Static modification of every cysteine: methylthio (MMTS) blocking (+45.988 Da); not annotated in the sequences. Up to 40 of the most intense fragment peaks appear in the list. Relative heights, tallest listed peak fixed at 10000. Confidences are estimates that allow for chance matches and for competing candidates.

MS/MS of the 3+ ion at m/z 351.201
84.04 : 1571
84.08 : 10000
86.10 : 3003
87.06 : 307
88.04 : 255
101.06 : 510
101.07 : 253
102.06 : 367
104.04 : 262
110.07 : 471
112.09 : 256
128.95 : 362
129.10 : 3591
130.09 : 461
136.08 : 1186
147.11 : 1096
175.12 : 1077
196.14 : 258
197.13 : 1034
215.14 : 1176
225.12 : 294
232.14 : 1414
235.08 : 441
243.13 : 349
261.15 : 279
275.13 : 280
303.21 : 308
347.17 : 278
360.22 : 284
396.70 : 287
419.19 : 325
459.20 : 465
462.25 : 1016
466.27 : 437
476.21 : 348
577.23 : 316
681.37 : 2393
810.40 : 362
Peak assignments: 175.12: y1 +R, 303.21: y2 +K, 466.27: y3 +Y, 681.37: y5 +SQ, 810.40: y6 +E, 462.25: y7(2+) +L, 396.70: y6-18(2+), 84.04: imm E-18, 84.08: imm K-17, 86.10: imm L/I, 101.07: imm Q, 102.06: imm E, 112.09: imm R-17, 136.08: imm Y
Best hit: KLESQYKR
Confidence: high, 99%
Other contenders: nothing close
Modifications: none
Calculated monoisotopic mass: 1050.5822 Da
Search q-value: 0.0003

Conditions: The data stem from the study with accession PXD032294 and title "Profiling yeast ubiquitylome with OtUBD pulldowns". The sample under study is from Saccharomyces cerevisiae. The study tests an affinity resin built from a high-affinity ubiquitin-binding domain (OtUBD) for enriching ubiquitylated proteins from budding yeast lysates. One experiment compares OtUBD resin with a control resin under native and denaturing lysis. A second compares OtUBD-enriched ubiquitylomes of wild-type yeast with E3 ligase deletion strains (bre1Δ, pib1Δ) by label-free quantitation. Conditions of this sample: material: whole cell lysate, affinity pulldown eluate; medium: YPD; time: mid-exponential phase. enzyme=trypsin. What were the spectra measured on? Q Exactive.